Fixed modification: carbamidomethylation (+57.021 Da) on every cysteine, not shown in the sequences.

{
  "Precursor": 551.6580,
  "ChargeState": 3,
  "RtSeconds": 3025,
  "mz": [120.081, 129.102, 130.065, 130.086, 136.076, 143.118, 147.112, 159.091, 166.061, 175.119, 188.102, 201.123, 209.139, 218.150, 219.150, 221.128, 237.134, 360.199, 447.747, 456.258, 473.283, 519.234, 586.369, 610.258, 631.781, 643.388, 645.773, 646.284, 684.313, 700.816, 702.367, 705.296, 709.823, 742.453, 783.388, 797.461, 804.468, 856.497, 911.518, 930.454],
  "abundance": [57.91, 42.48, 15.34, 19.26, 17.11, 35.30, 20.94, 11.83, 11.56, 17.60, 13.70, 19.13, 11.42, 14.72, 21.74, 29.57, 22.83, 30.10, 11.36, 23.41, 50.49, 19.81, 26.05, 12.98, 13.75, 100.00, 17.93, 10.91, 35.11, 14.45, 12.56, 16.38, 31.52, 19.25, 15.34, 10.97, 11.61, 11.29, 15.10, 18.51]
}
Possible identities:
1) KFVHTALNVGLLANR	0.99
Mods: none | Monoisotopic mass: 1651.9522 Da | Precursor mass error: -0.0 ppm | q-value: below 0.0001 | Protein match: D-3-phosphoglycerate dehydrogenase (100116297, A0A7M7G255) | Protein positions: 373-387 | Observed mass: 1651.952 Da
What each peak is:
120.081,Imm-F
175.119,y(1)+
209.139,internal VH-CO
237.134,internal VH
360.199,y(3)+
447.747,b(8)-NH3++
456.258,b(8)++
473.283,y(4)+
586.369,y(5)+
643.388,y(6)+
742.453,y(7)+
797.461,b(7)+
856.497,y(8)+
911.518,b(8)+

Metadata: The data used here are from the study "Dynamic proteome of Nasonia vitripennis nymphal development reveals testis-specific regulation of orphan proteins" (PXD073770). The origin of the sample is Nasonia vitripennis. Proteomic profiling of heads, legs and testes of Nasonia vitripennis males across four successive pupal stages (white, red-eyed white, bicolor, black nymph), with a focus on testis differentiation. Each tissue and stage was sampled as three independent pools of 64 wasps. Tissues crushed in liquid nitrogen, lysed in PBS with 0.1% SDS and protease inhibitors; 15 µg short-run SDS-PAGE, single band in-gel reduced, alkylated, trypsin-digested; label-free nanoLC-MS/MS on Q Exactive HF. Proteins were cut into peptides with trypsin. Instrument for these spectra: Q Exactive HF.